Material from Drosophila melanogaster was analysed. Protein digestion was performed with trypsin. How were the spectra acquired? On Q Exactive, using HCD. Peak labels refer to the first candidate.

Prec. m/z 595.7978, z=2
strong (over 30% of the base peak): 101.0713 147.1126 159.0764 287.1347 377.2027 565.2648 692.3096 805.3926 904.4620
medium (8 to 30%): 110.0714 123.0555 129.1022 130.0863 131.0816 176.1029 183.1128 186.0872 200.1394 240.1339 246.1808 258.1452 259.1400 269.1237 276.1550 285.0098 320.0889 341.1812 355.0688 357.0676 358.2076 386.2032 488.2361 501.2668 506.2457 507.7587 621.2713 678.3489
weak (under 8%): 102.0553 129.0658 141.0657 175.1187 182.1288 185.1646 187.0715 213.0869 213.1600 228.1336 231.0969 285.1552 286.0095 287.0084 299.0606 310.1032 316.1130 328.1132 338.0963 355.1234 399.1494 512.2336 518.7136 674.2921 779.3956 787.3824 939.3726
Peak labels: 147.11 [y1 +K]; 276.16 [y2 +E]; 377.20 [y3 +T]; 506.25 [y4 +E]; 621.27 [y5 +D]; 692.31 [y6 +A]; 805.39 [y7 +I]; 904.46 [y8 +V]; 159.08 [b2 +TG]; 287.13 [b3 +Q]; 386.20 [b4 +V]; 129.10 [y1-H2O]; 130.09 [y1-NH3]; 258.15 [y2-H2O]; 488.24 [y4-H2O]; 674.29 [y6-H2O]; 787.38 [y7-H2O]; 507.76 [y9-H2O 2+]; 141.07 [b2-H2O]; 269.12 [b3-H2O]; 131.08 [a2]; 259.14 [a3]; 358.21 [a4]; 185.16 [int. VI-CO]; 186.09 [int. GQ]; 187.07 [int. AD]; 200.14 [int. QV-CO]; 213.09 [int. ET-H2O]; 213.16 [int. VI]; 228.13 [int. QV]; 231.10 [int. ET]; 285.16 [int. GQV]; 316.11 [int. ADE]; 101.07 [imm. Q]; 102.06 [imm. E]
Plausible peptides:
1. TGQVIADETEK | 0.99
Mods: none | Formula: C49H83N13O21 | Precursor mass error: -1.3 ppm | Cleavages seen: 9 of 10 | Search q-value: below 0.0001 | From protein: RE65257p (kin17, Q8SXR2) | Observed mass: 1189.581 Da | Order taken from the database: T1-G2